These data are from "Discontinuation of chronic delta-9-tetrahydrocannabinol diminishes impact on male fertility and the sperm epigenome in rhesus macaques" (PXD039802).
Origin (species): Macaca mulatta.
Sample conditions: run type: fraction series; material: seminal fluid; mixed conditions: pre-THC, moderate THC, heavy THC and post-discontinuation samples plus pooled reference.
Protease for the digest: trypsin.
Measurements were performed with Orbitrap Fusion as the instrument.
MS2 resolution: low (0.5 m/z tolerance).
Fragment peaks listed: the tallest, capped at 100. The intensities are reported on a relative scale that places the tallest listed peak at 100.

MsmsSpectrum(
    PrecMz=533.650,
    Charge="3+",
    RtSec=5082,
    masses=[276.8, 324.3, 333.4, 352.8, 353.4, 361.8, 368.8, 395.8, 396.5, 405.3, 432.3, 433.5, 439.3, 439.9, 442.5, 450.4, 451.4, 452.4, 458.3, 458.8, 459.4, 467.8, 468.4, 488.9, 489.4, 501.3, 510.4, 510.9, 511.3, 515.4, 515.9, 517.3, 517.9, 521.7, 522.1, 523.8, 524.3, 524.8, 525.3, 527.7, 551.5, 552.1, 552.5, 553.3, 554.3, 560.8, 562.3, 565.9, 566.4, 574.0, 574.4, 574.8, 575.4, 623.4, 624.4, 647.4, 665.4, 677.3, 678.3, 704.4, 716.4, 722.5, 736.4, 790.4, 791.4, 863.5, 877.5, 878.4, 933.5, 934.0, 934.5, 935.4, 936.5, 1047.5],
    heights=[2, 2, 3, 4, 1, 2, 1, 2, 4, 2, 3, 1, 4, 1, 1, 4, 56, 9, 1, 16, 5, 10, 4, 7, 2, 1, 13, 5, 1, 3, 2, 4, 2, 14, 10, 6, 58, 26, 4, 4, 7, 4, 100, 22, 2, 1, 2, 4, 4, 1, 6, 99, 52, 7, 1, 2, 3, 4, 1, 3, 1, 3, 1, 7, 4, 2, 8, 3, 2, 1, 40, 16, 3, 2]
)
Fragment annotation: 333.4 y3^2+; 395.8 b4^2+; 439.3 b5^2+; 451.4 y1; 452.4 y1 iso1; 458.8 b6-18^2+; 467.8 b6^2+; 510.4 y7-18^2+; 524.3 b7^2+; 552.5 y2; 553.3 y2 iso1; 565.9 b8-18^2+; 574.8 b8^2+; 665.4 y3; 677.3 b3; 678.3 b3 iso1; 704.4 y4-18; 722.5 y4; 790.4 b4; 791.4 b4 iso1; 877.5 b5; 878.4 b5 iso1; 934.5 b6; 935.4 b6 iso1
Best match: (tmtpro)-WADLSGITK(tmtpro) (prob. 99%)
PTMs: a TMTpro tag on the N-terminus and a TMTpro tag on K9
Calculated mass: 1597.9325 Da
Share of listed intensity explained: 68%
Backbone bonds with an ion: 6 of 8
Residues whose order the peaks leave open: W1-D3